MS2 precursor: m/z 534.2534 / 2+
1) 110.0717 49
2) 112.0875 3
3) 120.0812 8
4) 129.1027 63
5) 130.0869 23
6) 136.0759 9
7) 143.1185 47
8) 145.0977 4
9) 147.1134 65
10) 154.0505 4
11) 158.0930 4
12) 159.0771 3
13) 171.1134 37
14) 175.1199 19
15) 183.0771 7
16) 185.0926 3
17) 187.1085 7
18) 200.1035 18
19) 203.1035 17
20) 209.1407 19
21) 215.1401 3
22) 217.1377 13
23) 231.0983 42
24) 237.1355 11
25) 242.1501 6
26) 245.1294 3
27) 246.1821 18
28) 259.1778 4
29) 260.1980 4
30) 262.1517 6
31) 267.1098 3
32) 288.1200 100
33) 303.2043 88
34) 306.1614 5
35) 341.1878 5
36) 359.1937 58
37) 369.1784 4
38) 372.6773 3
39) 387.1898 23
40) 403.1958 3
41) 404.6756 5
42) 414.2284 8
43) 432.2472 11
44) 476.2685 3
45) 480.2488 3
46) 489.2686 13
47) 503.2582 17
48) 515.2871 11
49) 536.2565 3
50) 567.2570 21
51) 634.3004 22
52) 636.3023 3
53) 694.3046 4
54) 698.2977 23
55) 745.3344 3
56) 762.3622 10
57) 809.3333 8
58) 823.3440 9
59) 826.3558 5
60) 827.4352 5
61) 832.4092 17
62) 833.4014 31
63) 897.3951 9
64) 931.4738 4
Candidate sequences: {"AVAQMGTM[Oxidation]SR": "probable"}
Calculated mass: 1066.4900 Da; Error: +2.1 ppm; Bonds covered: 6 of 9
Ions assigned:
imm(R-NH3) 112.0875
a2 143.1185
y1-NH3 158.0930
b2 171.1134
y1 175.1199
b3 242.1501
y2 262.1517
y7-H2O^2 404.6756
y5-CH4SO 503.2582
y5 567.2570
y6-CH4SO 634.3004
y6 698.2977
y7-CH4SO 762.3622
y7-NH3 809.3333
y7 826.3558
y8-CH4SO 833.4014
y8 897.3951

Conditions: Enzyme used for proteolysis: trypsin. Method used for fragmentation: HCD.